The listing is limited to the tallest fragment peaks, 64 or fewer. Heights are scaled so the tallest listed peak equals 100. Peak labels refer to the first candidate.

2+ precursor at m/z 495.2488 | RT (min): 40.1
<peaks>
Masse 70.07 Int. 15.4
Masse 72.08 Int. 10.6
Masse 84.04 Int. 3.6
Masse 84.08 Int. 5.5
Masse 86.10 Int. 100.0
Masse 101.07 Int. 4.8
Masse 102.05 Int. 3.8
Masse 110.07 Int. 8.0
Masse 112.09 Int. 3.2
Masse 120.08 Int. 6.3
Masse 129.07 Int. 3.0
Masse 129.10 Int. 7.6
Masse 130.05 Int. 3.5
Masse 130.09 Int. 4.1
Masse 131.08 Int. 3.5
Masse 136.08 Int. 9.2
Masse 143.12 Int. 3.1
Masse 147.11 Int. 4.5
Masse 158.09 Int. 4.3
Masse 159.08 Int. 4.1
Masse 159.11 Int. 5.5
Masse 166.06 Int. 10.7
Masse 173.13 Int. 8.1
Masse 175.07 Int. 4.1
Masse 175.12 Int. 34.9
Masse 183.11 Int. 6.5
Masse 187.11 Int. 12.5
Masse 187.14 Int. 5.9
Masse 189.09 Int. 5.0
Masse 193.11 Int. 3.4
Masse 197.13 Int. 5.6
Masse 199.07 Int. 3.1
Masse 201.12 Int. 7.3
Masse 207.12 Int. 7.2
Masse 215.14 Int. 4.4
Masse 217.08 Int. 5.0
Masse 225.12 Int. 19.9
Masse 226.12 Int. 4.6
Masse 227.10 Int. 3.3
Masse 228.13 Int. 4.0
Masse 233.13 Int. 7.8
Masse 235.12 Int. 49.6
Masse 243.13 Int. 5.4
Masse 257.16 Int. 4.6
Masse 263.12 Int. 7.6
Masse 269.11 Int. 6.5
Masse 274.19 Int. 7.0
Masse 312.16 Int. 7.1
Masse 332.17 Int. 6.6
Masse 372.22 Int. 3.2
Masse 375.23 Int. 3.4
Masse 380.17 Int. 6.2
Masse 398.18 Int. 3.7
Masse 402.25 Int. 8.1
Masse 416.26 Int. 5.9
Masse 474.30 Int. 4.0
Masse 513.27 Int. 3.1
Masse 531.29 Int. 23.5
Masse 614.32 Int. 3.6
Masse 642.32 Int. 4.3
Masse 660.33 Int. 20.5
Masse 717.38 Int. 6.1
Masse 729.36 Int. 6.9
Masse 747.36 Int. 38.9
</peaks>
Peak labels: {"86.10": "imm. L/I", "747.36": "y(6)", "175.12": "y(1)", "531.29": "y(4)", "660.33": "y(5)", "225.12": "b(2)-18", "72.08": "imm. V", "402.25": "y(3)", "173.13": "int. LS-28", "201.12": "int. LS", "312.16": "b(3)-18", "274.19": "y(2)", "729.36": "y(6)-18", "183.11": "int. LS-18", "243.13": "b(2)", "217.08": "int. SE", "189.09": "int. SE-28", "101.07": "imm. Q", "257.16": "y(2)-17", "215.14": "a(2)", "158.09": "y(1)-17", "642.32": "y(5)-18", "228.13": "int. QV", "102.05": "a(1)", "84.04": "imm. E-18", "130.05": "b(1)", "112.09": "imm. R-17", "199.07": "int. SE-18", "513.27": "y(4)-18"}
Call: [Acetyl]-SLSEEQVR (confidence 0.99)
Theoretical neutral mass: 988.4825 Da
Precursor mass error: +0.5 ppm
Share of listed intensity explained: 59%
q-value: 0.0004
Neutral mass: 988.483 Da
Order not fixed by the main ion series: none

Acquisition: The study covers Bos taurus and Mus musculus. Experimental condition: material: retina serial section; section number: 2. The protein sample was treated with trypsin for digestion. Run on Q Exactive HF, fragmented with HCD.